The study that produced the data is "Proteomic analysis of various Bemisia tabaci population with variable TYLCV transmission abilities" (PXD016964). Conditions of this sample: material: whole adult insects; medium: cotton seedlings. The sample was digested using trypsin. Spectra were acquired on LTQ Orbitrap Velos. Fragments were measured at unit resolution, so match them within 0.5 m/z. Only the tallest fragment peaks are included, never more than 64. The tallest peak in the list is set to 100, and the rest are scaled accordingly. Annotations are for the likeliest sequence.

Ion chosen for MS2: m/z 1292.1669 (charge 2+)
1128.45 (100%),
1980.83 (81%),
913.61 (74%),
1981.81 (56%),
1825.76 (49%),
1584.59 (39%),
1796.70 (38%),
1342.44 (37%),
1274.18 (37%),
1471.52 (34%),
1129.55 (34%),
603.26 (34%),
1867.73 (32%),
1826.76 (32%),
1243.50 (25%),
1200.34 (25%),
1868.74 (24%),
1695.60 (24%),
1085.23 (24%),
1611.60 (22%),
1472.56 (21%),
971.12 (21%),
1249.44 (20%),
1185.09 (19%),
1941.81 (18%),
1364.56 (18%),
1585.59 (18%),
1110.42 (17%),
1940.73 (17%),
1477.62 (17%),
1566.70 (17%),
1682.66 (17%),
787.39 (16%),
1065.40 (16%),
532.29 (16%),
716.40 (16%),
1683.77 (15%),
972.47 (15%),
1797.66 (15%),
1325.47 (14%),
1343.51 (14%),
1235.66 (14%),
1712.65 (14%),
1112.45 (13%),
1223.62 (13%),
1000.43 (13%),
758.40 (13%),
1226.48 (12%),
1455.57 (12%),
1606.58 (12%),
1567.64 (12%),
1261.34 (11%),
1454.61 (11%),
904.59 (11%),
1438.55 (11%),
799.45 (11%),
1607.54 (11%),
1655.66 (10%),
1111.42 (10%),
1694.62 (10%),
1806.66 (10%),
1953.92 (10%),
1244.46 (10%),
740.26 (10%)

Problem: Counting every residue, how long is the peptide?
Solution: Number of residues: 24.

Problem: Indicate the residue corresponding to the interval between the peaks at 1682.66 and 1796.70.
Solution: Gap 114.04: asparagine (N), residue mass 114.04.

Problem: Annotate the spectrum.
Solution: y6 = 603.26 | b7-H2O = 740.26 | y17^2 = 913.61 | y10 = 972.47 | y11-H2O = 1110.42 | b10 = 1112.45 | y11 = 1128.45 | y11+i = 1129.55 | y12-NH3 or y23-H2O^2 = 1226.48 | y23^2 = 1235.66 | y12 = 1243.50 | y12+i = 1244.46 | y13-NH3 = 1325.47 | y13 = 1342.44 | y13+i = 1343.51 | b13-NH3 = 1438.55 | y14-NH3 = 1454.61 | b13 = 1455.57 | y14 = 1471.52 | y14+i = 1472.56 | y15-H2O = 1566.70 | y15 = 1584.59 | y15+i = 1585.59 | b14 = 1611.60 | b15 = 1682.66 | b15+i = 1683.77 | y16 = 1712.65 | b16 = 1796.70 | b16+i = 1797.66 | y17 = 1825.76 | y17+i = 1826.76 | b17 = 1867.73 | b17+i = 1868.74 | y18 = 1940.73 | y18+i = 1941.81 | b18 = 1980.83 | b18+i = 1981.81

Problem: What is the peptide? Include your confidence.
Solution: {"LATEVEDLQLEVDRANAIANAAEK": "confident, 99%"}

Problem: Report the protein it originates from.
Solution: Myosin heavy chain, muscle (BEMITA_LOCUS1370, A0A9P0A0Z4), residues 1423 to 1446.